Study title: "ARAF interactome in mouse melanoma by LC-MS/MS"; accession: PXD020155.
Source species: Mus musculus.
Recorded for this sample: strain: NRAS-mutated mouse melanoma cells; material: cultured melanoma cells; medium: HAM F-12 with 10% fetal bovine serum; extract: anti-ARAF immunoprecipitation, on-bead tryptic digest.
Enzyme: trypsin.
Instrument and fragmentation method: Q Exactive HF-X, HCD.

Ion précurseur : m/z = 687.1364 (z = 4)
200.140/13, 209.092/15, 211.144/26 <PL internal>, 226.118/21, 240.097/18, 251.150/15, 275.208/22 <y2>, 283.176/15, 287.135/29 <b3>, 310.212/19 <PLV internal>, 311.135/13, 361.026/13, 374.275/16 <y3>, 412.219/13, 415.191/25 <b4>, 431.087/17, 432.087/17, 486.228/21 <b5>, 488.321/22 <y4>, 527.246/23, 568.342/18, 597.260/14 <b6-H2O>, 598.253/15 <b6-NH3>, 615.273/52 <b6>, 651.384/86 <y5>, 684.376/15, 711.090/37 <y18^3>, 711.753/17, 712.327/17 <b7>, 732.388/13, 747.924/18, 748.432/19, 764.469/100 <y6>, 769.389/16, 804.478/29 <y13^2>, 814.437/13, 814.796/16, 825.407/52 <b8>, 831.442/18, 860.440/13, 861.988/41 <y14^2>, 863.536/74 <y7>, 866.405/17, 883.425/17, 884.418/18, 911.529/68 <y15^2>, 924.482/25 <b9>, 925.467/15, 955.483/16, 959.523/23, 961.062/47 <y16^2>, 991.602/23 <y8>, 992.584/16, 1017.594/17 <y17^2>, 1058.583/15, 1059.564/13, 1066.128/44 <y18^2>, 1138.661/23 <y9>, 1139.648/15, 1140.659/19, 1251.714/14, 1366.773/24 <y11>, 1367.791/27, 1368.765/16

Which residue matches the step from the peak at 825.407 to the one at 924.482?
Between the peaks lies a gap of 99.075, matching valine (V), for which the residue mass is 99.068.

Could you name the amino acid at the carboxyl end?
Lysine [K].

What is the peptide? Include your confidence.
TGQQAEPLVVDLKDLFQVIYNVKK
Certainty: 99%